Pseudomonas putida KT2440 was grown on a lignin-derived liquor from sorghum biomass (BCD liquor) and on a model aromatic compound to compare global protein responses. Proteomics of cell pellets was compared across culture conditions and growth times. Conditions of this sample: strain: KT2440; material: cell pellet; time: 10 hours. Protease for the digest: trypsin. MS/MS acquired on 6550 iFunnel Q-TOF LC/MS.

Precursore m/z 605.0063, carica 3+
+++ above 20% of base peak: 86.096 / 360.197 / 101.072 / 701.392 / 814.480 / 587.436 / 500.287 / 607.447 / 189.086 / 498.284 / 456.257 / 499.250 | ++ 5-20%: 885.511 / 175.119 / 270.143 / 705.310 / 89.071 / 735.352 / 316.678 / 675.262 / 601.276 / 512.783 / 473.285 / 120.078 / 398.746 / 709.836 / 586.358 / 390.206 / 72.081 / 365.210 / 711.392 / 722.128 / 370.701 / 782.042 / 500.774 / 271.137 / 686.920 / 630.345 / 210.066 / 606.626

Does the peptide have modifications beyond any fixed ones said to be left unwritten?
Modifications to report: none.

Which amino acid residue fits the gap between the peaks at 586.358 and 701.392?
The gap amounts to 115.034; the matching residue is aspartate (D) at residue mass 115.027.

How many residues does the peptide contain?
It has 17 residues.

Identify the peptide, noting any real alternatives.
1) TSVTQLVAQALDLLGQR (0.99)

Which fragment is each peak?
72.081 V immonium | 86.096 L/I immonium | 101.072 Q immonium | 175.119 y_1 | 189.086 b_2 | 270.143 b_3-H2O | 360.197 y_3 | 456.257 y_4-NH3 | 473.285 y_4 | 498.284 y_9-H2O^2 | 499.250 b_5-H2O | 586.358 y_5 | 630.345 b_6 | 701.392 y_6 | 711.392 b_7-H2O | 814.480 y_7 | 885.511 y_8

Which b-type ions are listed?
b2 and b6.